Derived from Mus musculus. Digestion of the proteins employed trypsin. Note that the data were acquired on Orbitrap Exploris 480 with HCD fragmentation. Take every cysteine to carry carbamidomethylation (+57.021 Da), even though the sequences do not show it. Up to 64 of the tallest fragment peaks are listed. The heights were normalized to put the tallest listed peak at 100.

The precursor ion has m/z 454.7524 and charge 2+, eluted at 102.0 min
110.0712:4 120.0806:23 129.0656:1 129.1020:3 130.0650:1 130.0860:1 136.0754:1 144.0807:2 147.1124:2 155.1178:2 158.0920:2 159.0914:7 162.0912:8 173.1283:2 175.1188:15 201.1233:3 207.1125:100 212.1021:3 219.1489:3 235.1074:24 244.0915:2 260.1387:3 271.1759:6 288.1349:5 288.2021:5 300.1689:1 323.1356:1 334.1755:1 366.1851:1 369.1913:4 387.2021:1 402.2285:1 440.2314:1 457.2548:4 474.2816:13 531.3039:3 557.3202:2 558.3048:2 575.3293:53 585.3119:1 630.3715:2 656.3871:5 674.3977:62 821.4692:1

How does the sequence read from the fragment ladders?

Charge 2+ and m/z 454.7524 put the neutral mass of the precursor at 907.490 Da.

y fragments, read from the C-terminus, starting with one water and one proton (19.018):
y1 175.1188: +156.1010 = R
y2 288.2021: +113.0833 = L/I
y3 474.2816: +186.0795 = W
y4 575.3293: +101.0477 = T
y5 674.3977: +99.0684 = V
y6 821.4692: +147.0715 = F
Intact peptide (MH+) less the final y ion: 87.03 = S

Beginning at a proton (1.007), read the b ions from the N-terminus:
b2 235.1074: +234.1001 = maybe A + Y, or F + S, or H + P; order not shown
b3 334.1755: +99.0681 = V

This spectrum was matched to SFVTWLR, which has a computed mass of 907.492 Da. The steps do not tell L from I, so the letters chosen there are not shown by the ladders.

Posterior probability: 99%
Assignments:
207.1125,a2
674.3977,y5
575.3293,y4
235.1074,b2
120.0806,imm. F
175.1188,y1
474.2816,y3
159.0914,imm. W
271.1759,y2-NH3
288.2021,y2
656.3871,y5-H2O
288.1349,int. TW
457.2548,y3-NH3
369.1913,int. VTW-H2O
201.1233,int. VT
260.1387,int. TW-CO
558.3048,y4-NH3
158.0920,y1-NH3
173.1283,int. VT-CO
557.3202,y4-H2O
821.4692,y6
300.1689,int. WL
334.1755,b3
387.2021,int. VTW
402.2285,y6-H2O^2